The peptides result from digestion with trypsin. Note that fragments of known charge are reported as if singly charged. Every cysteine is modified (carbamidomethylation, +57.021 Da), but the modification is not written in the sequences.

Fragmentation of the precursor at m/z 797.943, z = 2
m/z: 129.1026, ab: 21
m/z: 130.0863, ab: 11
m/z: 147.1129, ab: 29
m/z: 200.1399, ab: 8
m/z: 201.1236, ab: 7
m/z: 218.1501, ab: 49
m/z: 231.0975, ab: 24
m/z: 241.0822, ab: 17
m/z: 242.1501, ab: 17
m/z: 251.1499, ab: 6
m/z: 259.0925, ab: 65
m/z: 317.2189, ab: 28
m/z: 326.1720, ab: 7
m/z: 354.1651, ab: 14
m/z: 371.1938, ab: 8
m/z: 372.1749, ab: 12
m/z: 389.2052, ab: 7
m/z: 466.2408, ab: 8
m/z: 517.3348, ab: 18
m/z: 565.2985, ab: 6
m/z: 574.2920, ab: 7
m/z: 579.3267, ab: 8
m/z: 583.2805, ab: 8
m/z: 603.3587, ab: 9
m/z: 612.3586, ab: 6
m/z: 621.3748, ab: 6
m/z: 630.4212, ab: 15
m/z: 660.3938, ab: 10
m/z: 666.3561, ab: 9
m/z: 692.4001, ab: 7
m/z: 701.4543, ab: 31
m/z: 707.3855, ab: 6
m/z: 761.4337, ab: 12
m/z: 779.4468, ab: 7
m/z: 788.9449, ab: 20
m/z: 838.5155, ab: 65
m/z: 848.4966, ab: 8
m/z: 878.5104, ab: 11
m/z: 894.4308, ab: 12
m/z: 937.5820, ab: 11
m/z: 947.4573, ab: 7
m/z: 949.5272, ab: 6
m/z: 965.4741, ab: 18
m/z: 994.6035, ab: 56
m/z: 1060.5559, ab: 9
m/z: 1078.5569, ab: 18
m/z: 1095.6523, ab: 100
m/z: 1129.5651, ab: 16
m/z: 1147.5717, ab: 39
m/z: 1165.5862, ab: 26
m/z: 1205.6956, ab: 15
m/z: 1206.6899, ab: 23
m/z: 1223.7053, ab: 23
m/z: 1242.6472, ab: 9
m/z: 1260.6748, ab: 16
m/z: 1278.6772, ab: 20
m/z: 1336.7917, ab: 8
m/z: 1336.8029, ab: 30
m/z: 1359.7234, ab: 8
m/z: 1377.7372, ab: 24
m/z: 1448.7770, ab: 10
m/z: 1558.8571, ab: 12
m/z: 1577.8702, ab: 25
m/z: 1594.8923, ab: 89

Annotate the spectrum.
147.1129 -> y1 +K, 218.1501 -> y2 +A, 317.2189 -> y3 +V, 517.3348 -> y5 +SI, 630.4212 -> y6 +L, 701.4543 -> y7 +A, 838.5155 -> y8 +H, 937.5820 -> y9 +V, 994.6035 -> y10 +G, 1095.6523 -> y11 +T, 1223.7053 -> y12 +Q, 612.3586 -> y12++, 1336.7917 -> y13 +L, 259.0925 -> b2 +EE, 372.1749 -> b3 +L, 894.4308 -> b8, 965.4741 -> b9 +A, 1078.5569 -> b10 +L, 1165.5862 -> b11 +S, 1278.6772 -> b12 +I, 1377.7372 -> b13 +V, 1448.7770 -> b14 +A, 129.1026 -> y1-H2O, 130.0863 -> y1-NH3, 200.1399 -> y2-H2O, 201.1236 -> y2-NH3, 1205.6956 -> y12-H2O, 1206.6899 -> y12-NH3, 603.3587 -> y12-H2O++, 660.3938 -> y13-NH3++, 241.0822 -> b2-H2O, 354.1651 -> b3-H2O, 947.4573 -> b9-H2O, 1147.5717 -> b11-H2O, 574.2920 -> b11-H2O++, 1359.7234 -> b13-H2O, 231.0975 -> a2, 788.9449 -> precursor-H2O++, 242.1501 -> int(LQ), 371.1938 -> int(ELQ)

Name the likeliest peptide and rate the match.
EELQTGVHALSIVAK [very high, 99%]

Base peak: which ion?
The peak at m/z 1095.6523 comes from y11, that is, the last 11 residues (TGVHALSIVAK), charge 1+.

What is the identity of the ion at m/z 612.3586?
m/z 612.3586 = y12++; the last 12 residues (QTGVHALSIVAK), charge 2+.

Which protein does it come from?
BolA-like protein DDB_G0274169 (LOC113500454, A0A7E5W9B6, Trichoplusia ni), residues 86 to 100.

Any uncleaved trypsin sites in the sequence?
Missed cleavages: none.